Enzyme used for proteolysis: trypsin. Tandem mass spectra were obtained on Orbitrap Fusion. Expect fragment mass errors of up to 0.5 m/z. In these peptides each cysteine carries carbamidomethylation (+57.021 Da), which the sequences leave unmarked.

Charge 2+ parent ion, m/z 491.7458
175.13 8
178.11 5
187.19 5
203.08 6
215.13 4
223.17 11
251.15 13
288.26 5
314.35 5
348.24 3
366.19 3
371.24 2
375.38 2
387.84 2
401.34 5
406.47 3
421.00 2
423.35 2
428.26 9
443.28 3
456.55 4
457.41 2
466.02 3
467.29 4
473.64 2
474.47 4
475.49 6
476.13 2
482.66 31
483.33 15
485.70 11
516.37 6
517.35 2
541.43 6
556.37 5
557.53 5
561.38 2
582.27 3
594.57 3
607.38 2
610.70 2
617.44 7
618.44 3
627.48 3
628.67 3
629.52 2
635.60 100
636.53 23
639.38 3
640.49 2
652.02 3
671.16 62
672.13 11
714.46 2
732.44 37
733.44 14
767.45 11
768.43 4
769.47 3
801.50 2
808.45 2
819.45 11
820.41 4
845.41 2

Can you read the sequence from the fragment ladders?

Since the precursor at m/z 491.7458 has charge 2+, its neutral mass is 981.477 Da.

y ions read from the C-terminal end; the starting point is water plus a proton (19.018):
y1 175.13: +156.11 = R
y2 288.26: +113.13 = L/I
y3 401.34: +113.08 = L/I
y4 516.37: +115.03 = D
y5 617.44: +101.07 = T
y6 732.44: +115.00 = D
y7 819.45: +87.01 = S
From: last y ion; to: whole peptide (MH+); difference: 163.03 = Y

b series, read from the N-terminus, starting from a proton (1.007):
b2 251.15: +250.14 = possibly H + L/I, or S + Y
b3 366.19: +115.04 = D
b4 467.29: +101.10 = T
b5 582.27: +114.98 = D
b7 808.45: +226.18 = possibly E + P, or L/I + L/I
Interval from the last b ion to the full peptide (MH+ less H2O): 156.02 = R

We match the spectrum to YSDTDIIR, calculated mass 981.477 Da. These steps cannot tell L from I.

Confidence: very high
Labelled peaks:
mz,ion
175.13,y1
223.17,a2
251.15,b2
288.26,y2
348.24,b3-H2O
366.19,b3
401.34,y3
467.29,b4
482.66,p-H2O++
516.37,y4
517.35,y4 M+1
582.27,b5
617.44,y5
618.44,y5 M+1
714.46,y6-H2O
732.44,y6
733.44,y6 M+1
801.50,y7-H2O
808.45,b7
819.45,y7
820.41,y7 M+1